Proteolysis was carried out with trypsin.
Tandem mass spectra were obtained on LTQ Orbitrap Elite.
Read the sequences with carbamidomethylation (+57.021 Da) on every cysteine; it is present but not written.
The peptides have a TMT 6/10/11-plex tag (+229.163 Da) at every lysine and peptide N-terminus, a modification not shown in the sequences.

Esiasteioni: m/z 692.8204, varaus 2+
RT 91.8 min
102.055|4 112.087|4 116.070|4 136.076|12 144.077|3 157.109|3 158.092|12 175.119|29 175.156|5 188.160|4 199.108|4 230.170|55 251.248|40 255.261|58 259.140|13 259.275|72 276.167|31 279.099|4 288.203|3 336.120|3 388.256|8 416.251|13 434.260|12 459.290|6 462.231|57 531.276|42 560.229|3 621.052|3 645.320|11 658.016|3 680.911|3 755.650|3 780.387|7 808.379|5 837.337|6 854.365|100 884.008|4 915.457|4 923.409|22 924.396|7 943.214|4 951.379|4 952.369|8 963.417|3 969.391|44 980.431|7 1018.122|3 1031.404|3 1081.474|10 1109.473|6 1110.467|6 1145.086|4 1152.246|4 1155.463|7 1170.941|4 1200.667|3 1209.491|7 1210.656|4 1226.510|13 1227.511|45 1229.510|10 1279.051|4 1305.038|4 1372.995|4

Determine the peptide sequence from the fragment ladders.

Precursor m/z = 692.8204, charge = 2+, neutral mass = 1383.626 Da.

y series (read from the C-terminus; start 19.018, water plus a proton):
y1 175.119: +156.101 = R
y2 276.167: +101.048 = T
y? 462.231: +186.064 = a gap that may be W, or A + D, or E + G (this step gives no order)
y? 854.365: +392.134 = an unread stretch
y? 969.391: +115.026 = maybe D
Taking the last y ion from MH+ leaves 415.24 = W with the terminal +229.16

The b series goes from the N-terminus, and its starting value is a proton (1.007):
b1 416.251: +415.244 = W with the terminal +229.16
b2 531.276: +115.025 = maybe D
b? 645.320: +114.044 = maybe N, or G + G
b? 808.379: +163.059 = Y
b? 923.409: +115.030 = D
b? 980.431: +57.022 = G
b? 1109.473: +129.042 = E
Delta (MH+ - H2O - last b): 257.15 = a gap that may be R + T (this step gives no order)

The steps fix W<gap 115.025><gap 114.044>YDGETR, where a mass stands for residues that they leave open.

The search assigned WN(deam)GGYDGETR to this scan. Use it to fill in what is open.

N(deam) accounts for the 115.025 gap (calc. 115.027).
GG accounts for the 114.044 gap (calc. 114.043).
Its calculated mass is 1383.626 Da, and the precursor gives 1383.626.

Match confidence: secure
Assigned peaks:
854.365: y_8
462.231: y_4
230.170: whole tag
969.391: y_9
531.276: b_2
276.167: y_2
175.119: y_1
923.409: b_6
416.251: b_1
259.140: y_2-NH3
158.092: y_1-NH3
136.076: Imm-Y
645.320: b_4
1081.474: a_8
952.369: y_9-NH3
388.256: a_1
980.431: b_7
780.387: a_5
837.337: y_8-NH3
1109.473: b_8
808.379: b_5
102.055: Imm-E
951.379: y_9-H2O
112.087: Imm-R-NH3
279.099: internal YD
336.120: internal GYD
560.229: y_5-NH3
157.109: y_1-H2O